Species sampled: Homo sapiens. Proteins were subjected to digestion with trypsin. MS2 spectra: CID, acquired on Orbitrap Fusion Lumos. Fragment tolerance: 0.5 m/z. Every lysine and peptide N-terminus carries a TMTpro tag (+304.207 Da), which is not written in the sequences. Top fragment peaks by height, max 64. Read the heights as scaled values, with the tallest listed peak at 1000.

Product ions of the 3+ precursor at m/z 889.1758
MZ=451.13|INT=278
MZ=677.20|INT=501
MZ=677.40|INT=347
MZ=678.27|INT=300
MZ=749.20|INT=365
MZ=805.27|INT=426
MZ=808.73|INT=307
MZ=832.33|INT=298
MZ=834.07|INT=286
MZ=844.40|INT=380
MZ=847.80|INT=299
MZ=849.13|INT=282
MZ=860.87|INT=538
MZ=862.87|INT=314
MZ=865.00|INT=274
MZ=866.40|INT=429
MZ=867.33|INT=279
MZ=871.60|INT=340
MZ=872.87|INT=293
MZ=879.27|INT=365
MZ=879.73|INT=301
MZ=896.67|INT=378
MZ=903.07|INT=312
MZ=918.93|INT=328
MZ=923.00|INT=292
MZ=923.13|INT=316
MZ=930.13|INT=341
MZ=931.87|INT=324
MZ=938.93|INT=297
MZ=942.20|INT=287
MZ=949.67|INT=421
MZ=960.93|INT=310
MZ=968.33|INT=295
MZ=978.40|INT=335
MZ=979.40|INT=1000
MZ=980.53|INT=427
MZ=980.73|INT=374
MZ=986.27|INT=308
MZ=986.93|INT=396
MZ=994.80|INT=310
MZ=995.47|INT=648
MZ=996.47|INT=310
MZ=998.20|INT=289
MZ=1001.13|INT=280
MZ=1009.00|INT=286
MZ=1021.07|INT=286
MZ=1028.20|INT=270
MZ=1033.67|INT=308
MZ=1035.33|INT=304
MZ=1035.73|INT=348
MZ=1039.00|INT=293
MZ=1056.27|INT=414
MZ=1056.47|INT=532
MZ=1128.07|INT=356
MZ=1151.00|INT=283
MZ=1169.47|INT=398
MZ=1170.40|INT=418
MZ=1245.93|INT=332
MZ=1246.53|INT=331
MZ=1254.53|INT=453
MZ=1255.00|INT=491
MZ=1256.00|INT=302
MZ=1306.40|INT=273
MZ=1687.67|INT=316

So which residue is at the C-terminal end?
Arginine, written R.

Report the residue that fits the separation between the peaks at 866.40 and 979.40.
The two peaks differ by 113.00; this matches leucine or isoleucine (L/I), residue mass 113.08.

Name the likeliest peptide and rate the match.
#1 TLAYLLPAIVHINHQPYLER (near certain, 99%)

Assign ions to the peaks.
677.20 -> y5; 805.27 -> y6; 942.20 -> y7; 1056.47 -> y8; 1169.47 -> y9; 1306.40 -> y10; 844.40 -> y14(2+); 1039.00 -> y17(2+); 866.40 -> b5; 979.40 -> b6; 749.20 -> b11(2+); 862.87 -> b13(2+); 995.47 -> b15(2+); 1245.93 -> b19(2+); 867.33 -> b5 iso1; 980.53 -> b6 iso1

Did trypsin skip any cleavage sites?
No, none.

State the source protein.
Probable ATP-dependent RNA helicase DDX17 (DDX17, Q92841), residues 222 to 241.

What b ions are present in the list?
b5, b6, b11, b13, b15 and b19.